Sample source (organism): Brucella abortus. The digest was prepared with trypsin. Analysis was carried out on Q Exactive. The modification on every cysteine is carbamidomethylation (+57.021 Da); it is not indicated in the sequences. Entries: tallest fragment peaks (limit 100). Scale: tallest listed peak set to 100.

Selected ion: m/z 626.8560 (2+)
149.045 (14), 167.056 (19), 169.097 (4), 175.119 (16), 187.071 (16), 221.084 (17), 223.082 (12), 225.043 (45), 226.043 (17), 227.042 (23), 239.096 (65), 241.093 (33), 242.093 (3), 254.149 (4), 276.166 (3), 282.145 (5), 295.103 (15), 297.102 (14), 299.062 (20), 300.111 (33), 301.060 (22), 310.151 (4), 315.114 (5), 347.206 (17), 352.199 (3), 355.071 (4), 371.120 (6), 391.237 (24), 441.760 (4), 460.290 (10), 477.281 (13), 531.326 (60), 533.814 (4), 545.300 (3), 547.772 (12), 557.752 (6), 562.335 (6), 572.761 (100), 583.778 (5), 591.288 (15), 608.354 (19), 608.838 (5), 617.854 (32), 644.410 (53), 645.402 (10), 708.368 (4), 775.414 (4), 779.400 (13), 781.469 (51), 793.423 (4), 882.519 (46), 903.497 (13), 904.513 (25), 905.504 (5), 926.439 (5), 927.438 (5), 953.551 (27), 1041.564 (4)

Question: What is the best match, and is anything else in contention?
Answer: EGLATHIAIATR (confidence 99%)

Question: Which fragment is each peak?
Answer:
531.326,y_5
644.410,y_6
781.469,y_7
882.519,y_8
617.854,parent-H2O++
953.551,y_9
391.237,y_7++
347.206,y_3
175.119,y_1
187.071,b_2
591.288,b_6-H2O
477.281,y_9++
460.290,y_4
562.335,y_11++
282.145,b_3-H2O
441.760,y_8++
775.414,b_8-H2O
793.423,b_8
310.151,ATH internal
352.199,THI internal
276.166,y_2

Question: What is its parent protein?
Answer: prephenate dehydrogenase (tyrC, Q57AR6), residues 28 to 39.

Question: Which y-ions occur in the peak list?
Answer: y1, y2, y3, y4, y5, y6, y7, y8, y9 and y11.

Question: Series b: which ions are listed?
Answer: b2 and b8.

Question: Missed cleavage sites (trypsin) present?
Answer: No missed sites.